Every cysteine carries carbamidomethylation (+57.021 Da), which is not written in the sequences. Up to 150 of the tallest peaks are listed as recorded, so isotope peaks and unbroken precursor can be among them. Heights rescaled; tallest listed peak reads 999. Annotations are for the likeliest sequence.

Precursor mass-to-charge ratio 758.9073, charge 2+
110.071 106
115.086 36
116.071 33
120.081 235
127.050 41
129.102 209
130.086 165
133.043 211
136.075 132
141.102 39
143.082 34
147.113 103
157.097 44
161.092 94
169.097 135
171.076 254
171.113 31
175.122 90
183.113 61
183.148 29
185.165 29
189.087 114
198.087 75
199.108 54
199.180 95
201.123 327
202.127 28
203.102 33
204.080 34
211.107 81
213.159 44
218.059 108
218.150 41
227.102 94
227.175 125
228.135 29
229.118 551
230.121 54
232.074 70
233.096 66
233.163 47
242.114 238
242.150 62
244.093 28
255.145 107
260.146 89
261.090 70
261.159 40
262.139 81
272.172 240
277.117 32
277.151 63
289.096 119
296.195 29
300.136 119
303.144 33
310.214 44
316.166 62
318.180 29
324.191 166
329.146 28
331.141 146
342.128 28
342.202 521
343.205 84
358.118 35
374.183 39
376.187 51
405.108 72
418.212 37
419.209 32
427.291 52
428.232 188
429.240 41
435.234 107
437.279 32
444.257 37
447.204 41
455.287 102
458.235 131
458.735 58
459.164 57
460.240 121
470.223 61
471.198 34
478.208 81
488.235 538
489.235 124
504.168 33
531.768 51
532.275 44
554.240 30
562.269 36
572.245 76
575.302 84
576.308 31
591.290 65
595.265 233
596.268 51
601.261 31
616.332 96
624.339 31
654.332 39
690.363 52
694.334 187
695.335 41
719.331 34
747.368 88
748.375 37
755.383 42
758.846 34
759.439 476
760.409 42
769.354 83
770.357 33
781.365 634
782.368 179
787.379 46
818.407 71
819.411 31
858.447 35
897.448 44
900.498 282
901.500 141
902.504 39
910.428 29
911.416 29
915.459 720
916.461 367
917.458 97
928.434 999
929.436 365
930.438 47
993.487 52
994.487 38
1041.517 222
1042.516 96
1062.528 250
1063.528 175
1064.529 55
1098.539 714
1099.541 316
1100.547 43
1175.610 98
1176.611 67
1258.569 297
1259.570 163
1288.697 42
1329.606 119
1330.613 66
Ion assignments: 147.11 = y(1) +K, 262.14 = y(2) +D, 488.24 = y(4) +PE, 616.33 = y(5) +K, 747.37 = y(6) +M, 818.41 = y(7) +A, 915.46 = y(8) +P, 458.24 = y(8)++, 1062.53 = y(9) +F, 531.77 = y(9)++, 1175.61 = y(10) +L, 1288.70 = y(11) +L, 229.12 = b(2) +EV, 342.20 = b(3) +L, 455.29 = b(4) +L, 129.10 = y(1)-H2O, 130.09 = y(1)-NH3, 470.22 = y(4)-H2O, 897.45 = y(8)-H2O, 211.11 = b(2)-H2O, 324.19 = b(3)-H2O, 437.28 = b(4)-H2O, 201.12 = a(2), 427.29 = a(4), 300.14 = int PAM, 316.17 = int FPA, 342.13 = int PED, 428.23 = int PAMK, 447.20 = int FPAM, 654.33 = int PAMKPE, 120.08 = imm. F, 202.13 = a(2) iso1, 230.12 = b(2) iso1, 343.21 = b(3) iso1, 458.74 = y(8)++ iso1, 489.24 = y(4) iso1, 748.38 = y(6) iso1, 819.41 = y(7) iso1, 916.46 = y(8) iso1, 917.46 = y(8) iso2, 1063.53 = y(9) iso1, 1064.53 = y(9) iso2, 1176.61 = y(10) iso1
Call: EVLLFPAMKPEDK
Confidence: 99%
Modifications: none
Source protein: Lysine--tRNA ligase (Kars1, Q99MN1)
Location: 564-576
Organism: Mus musculus
Residues whose order the peaks leave open: E1-V2, P10-E11

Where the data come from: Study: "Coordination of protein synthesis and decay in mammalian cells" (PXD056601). Biological source: Mus musculus. Cleaved with trypsin. Instrument: Orbitrap Exploris 480; fragmentation: HCD.